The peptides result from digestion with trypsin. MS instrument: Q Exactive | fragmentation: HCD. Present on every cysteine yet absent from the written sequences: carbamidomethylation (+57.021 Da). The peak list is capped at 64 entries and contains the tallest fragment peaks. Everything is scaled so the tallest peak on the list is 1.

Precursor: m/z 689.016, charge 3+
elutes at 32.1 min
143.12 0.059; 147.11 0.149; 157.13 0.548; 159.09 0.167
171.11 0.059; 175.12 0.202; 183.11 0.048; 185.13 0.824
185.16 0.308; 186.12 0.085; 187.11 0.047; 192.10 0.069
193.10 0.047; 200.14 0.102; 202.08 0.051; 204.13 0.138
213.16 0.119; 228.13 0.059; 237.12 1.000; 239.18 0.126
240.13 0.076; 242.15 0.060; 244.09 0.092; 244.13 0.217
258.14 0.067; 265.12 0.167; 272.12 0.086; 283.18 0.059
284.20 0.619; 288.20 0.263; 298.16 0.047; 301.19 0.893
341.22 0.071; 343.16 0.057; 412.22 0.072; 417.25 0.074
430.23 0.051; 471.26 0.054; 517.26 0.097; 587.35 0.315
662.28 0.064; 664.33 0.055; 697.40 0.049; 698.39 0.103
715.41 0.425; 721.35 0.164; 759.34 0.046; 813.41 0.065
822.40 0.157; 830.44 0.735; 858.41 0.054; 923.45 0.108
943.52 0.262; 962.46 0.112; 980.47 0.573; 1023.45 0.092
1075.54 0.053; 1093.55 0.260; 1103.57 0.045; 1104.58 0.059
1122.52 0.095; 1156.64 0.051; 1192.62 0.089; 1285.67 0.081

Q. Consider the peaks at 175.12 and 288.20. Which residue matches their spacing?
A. Peak-to-peak difference 113.08; matches leucine or isoleucine (L/I), residue mass 113.08.

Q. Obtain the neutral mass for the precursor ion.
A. Taking the proton mass 1.00728 off the m/z and then multiplying by 3 gives 2064.026 Da.

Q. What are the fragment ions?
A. 175.12 y_1 +R, 288.20 y_2 +I, 417.25 y_3 +E, 587.35 y_5 +GI, 715.41 y_6 +Q, 830.44 y_7 +D, 943.52 y_8 +I, 1156.64 y_10 +NV, 1285.67 y_11 +E, 265.12 b_2 +TY, 1023.45 b_8, 1122.52 b_9 +V, 697.40 y_6-H2O, 698.39 y_6-NH3, 813.41 y_7-NH3, 237.12 a_2, 343.16 int(ENV), 471.26 int(KENV), 159.09 imm W

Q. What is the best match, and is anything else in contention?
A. TYSNWKENVIDQGIEIR, probability 99%

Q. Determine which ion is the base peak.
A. m/z: 237.12 | Ion: a_2 | Description: the first 2 residues (TY), charge 1+, minus CO

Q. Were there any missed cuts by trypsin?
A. Cleavage did not occur after K6; the total is 1.

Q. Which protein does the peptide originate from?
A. Methyl-accepting chemotaxis protein (VSAL_II0170, B6EQF2), residues 120 to 136.

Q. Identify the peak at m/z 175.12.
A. The ion y_1 accounts for m/z 175.12: the last residue (R), charge 1+.